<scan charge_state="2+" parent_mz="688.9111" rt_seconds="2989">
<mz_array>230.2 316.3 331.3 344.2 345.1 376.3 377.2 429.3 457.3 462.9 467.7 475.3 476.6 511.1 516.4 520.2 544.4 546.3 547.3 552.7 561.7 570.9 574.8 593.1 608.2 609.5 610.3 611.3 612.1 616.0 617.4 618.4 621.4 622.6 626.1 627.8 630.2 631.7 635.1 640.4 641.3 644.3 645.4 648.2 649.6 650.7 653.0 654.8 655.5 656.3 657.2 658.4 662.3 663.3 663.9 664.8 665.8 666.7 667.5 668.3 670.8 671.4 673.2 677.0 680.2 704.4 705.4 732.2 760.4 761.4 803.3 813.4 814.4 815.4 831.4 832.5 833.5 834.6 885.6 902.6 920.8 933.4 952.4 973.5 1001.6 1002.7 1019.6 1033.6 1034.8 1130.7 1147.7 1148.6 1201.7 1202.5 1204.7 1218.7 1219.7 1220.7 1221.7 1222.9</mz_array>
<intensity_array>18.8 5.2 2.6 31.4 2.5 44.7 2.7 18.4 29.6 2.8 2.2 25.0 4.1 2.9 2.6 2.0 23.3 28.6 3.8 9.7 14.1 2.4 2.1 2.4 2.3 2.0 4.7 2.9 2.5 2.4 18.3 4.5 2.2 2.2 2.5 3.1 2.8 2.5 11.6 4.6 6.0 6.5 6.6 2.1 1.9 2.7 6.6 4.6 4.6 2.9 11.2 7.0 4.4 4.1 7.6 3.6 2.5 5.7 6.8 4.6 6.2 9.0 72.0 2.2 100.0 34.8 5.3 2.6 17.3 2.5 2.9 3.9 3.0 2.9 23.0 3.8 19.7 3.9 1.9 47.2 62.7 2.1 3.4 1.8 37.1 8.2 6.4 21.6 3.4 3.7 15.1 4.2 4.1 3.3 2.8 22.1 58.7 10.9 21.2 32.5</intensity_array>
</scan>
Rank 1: [TMT6plex]-NLSESAAVK[TMT6plex]
Posterior probability: 99%
Not ruled out: n/a
Modifications: a TMT 6/10/11-plex tag on the N-terminus and a TMT 6/10/11-plex tag on K9
Calculated mass: 1375.8077 Da
Precursor mass error: -0.0 ppm
Species: Homo sapiens
Cleavage: one end was not made by the enzyme
Annotation: a1 316.3, b1 344.2, y1 376.3, y1 iso1 377.2, a2 429.3, b2 457.3, y2 475.3, a3 516.4, b3 544.4, y3 546.3, y3 iso1 547.3, y4 617.4, y4 iso1 618.4, a4 645.4, b4-NH3 656.3, b4 673.2, precursor-H2O 2+ 680.2, y5 704.4, y5 iso1 705.4, b5 760.4, b5 iso1 761.4, b6-H2O 813.4, b6 831.4, b6 iso1 832.5, y6 833.5, y6 iso1 834.6, b7 902.6, b8 1001.6, b8 iso1 1002.7, y8 1033.6, y8 iso1 1034.8

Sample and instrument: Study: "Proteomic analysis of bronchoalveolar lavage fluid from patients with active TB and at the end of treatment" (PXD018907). Organism: Homo sapiens. Recorded for this sample: material: bronchoalveolar lavage fluid supernatant; mixed groups: active TB pretreatment and end of treatment in one TMT set; extract: albumin and IgG depleted, C18 StageTip fractionated peptides; fraction: fraction 4. Protease for the digest: trypsin. Fragmentation by CID; spectra measured on Orbitrap Fusion Lumos. MS2 resolution: low (0.5 m/z tolerance).